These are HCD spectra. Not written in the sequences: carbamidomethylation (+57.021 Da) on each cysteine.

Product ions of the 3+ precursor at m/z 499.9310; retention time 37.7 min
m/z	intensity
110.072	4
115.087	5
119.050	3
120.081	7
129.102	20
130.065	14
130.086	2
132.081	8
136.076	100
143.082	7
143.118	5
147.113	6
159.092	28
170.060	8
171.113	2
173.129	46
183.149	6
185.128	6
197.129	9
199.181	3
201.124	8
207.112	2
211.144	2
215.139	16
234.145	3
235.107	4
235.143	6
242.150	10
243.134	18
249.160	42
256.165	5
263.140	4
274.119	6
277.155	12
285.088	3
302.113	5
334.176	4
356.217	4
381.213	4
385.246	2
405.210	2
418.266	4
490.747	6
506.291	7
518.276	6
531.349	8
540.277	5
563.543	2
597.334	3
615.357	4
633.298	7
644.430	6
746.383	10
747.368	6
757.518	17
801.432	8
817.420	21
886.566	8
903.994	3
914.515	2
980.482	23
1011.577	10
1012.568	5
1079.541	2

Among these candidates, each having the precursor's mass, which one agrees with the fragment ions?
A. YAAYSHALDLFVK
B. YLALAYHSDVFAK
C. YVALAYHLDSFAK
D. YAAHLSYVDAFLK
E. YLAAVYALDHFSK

Pick E, YLAAVYALDHFSK.

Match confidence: 0.99
Labelled peaks: 136.076 = immonium Y, 249.160 = a2, 980.482 = y8, 817.420 = y7, 129.102 = y1-H2O, 277.155 = b2, 242.150 = internal AAV, 746.383 = y6, 633.298 = y5, 120.081 = immonium F, 143.082 = internal AA, 235.143 = internal VY-CO, 490.747 = y8(2+), 518.276 = y4, 147.113 = y1, 185.128 = internal LA, 540.277 = y9(2+), 143.118 = internal AV-CO, 256.165 = internal LAA, 115.087 = internal AA-CO, 110.072 = immonium H, 334.176 = internal AVY, 235.107 = internal YA, 381.213 = y3, 263.140 = internal VY, 234.145 = y2, 130.086 = y1-NH3, 171.113 = internal AV, 207.112 = internal YA-CO, 405.210 = internal AAVY